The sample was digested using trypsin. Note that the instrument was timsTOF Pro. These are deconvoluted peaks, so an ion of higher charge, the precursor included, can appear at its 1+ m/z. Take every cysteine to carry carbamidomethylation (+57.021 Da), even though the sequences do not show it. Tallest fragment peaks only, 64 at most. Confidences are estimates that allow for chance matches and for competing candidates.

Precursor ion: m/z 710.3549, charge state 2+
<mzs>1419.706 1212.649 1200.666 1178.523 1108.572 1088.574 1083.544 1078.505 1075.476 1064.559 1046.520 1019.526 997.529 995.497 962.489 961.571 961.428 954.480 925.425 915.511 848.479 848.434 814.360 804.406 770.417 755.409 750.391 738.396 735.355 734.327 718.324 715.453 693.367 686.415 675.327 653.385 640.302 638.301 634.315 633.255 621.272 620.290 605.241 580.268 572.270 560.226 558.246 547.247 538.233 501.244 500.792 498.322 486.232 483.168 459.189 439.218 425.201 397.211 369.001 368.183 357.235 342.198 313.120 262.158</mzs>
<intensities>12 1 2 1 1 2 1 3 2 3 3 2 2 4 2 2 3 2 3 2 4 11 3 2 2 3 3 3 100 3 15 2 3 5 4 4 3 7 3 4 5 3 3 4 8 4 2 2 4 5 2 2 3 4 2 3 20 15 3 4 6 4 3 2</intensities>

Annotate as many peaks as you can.
735.36 y(5), 425.20 b(4), 718.32 y(5)-NH3, 1419.71 precursor, 848.43 y(6), 572.27 b(5), 638.30 y(4), 501.24 y(3), 621.27 y(4)-NH3, 995.50 y(7), 368.18 y(5)++, 620.29 y(4)-H2O

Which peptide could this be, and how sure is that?
1) (pyro)-QEALFIPHYYR [0.99]

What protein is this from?
Golgi-associated RAB2 interactor protein 2 (Garin2, D3YV92), residues 14 to 24.